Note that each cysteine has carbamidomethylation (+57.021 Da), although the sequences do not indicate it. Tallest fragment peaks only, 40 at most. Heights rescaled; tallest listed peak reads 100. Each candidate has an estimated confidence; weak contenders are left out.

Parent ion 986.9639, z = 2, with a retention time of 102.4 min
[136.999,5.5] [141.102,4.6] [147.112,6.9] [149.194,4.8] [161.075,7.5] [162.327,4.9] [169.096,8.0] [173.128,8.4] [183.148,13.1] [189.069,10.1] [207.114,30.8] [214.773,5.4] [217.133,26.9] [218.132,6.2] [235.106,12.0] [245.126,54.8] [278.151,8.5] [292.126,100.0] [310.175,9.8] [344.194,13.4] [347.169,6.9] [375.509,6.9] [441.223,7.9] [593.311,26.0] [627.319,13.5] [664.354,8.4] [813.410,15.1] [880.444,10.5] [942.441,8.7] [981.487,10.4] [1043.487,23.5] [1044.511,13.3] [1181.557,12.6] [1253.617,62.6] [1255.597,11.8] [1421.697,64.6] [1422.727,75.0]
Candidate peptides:
  SFGMEPAPLTEMQIYMK	very strong
Calculated monoisotopic mass: 1971.9144 Da
Precursor mass error: -0.6 ppm
Cleavages seen: 10 of 16
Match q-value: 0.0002
Precursor neutral mass: 1971.913 Da
Residues whose order the peaks leave open: S1-F2, M4-E5, P6-A7, P8-L9, M12-I14
Labelled peaks: 141.102 = internal-PA-28, 147.112 = y1, 161.075 = internal-GM-28, 169.096 = internal-PA, 189.069 = internal-GM, 207.114 = a2, 235.106 = b2, 278.151 = y2, 292.126 = b3, 441.223 = y3, 627.319 = y10^2, 813.410 = y6, 942.441 = y7, 1043.487 = y8, 1253.617 = y10, 1421.697 = y12

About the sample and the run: Origin (species): Saccharomyces cerevisiae. Recorded for this sample: strain: S288c (ATCC 204508); material: tryptic digest of whole cells with spiked-in protein digests; spike-in mixture: sample 1. Proteins were subjected to digestion with trypsin. Which instrument and fragmentation? Q Exactive and HCD.